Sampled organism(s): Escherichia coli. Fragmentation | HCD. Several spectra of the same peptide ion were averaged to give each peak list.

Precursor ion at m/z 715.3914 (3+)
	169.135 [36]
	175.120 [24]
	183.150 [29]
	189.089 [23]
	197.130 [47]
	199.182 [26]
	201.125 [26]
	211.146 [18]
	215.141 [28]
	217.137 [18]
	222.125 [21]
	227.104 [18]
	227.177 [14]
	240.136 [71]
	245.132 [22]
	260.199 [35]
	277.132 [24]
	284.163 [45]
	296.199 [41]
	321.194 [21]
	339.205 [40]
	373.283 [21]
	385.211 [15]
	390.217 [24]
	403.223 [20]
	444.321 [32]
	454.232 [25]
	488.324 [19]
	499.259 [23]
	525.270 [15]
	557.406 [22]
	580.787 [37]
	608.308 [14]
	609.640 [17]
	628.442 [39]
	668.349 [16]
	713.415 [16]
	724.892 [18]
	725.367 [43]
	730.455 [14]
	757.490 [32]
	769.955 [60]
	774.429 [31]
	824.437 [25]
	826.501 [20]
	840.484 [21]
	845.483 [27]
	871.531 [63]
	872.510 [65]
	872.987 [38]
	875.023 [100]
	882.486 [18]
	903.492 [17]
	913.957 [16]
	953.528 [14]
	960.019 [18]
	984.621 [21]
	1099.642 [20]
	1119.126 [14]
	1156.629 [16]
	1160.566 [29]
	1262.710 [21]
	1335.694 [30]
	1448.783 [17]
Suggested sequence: E[Glu->pyro-Glu]KVDATKQYDINEAIALLK
Certainty: 0.99
Calculated mass: 2143.1525 Da | Explained intensity: 34% | Backbone bonds with an ion: 14 of 18 | Stretches of unproven order: E1-K2, T6-Q8, L18-K19
Fragment matches: b(2) at 240.136, y(8) at 871.531, b(3) at 339.205, y(6) at 628.442, b(10)^2+ at 580.787, y(2) at 260.199, y(4) at 444.321, y(7) at 757.490, b(10) at 1160.566, b(4) at 454.232, y(5) at 557.406, y(3) at 373.283, b(3)-H2O at 321.194, y(11) at 1262.710, b(2)-H2O at 222.125, y(9) at 984.621, y(10) at 1099.642, y(16)^2+ at 903.492, int. EAIA at 385.211, b(5) at 525.270, b(6)-H2O at 608.308